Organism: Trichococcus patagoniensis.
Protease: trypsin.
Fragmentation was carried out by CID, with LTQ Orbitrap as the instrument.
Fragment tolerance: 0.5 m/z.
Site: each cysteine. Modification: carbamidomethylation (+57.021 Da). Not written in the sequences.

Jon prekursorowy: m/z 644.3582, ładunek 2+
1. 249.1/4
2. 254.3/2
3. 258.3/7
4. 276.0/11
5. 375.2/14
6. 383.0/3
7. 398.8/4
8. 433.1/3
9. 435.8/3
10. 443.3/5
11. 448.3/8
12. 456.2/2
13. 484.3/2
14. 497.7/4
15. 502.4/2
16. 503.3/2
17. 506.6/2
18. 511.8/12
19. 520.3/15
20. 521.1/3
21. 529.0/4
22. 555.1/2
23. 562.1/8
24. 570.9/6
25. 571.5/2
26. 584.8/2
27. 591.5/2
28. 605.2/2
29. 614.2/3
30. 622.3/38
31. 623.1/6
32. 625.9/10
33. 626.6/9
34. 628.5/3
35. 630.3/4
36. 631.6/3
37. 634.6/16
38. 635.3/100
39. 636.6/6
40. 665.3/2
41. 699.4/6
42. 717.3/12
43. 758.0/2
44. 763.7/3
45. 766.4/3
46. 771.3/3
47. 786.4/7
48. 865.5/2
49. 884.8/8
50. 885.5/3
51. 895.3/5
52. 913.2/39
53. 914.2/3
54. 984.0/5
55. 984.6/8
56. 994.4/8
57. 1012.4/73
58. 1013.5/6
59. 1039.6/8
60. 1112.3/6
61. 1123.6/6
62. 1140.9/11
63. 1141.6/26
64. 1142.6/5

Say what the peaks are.
parent-H2O^2+ 635.3, b10 1012.4, b9 913.2, b11 1141.6, y10^2+ 520.3, y3 375.2, b7 717.3, y11 1140.9, y2 276.0, y10 1039.6, b9-H2O^2+ 448.3, b10 isotope 1013.5, b7-H2O 699.4, b11 isotope 1142.6, b2 249.1, b6 630.3, b9 isotope 914.2, y4-H2O 456.2, b4-H2O 484.3

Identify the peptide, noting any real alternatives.
FTPRGASPVVEK, near certain

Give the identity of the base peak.
The m/z 635.3 peak is parent-H2O^2+, meaning the whole peptide after loss of water.

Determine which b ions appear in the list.
b2, b6, b7, b9, b10 and b11.

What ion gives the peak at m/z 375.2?
That peak, m/z 375.2, is y3: the last 3 residues (VEK), charge 1+.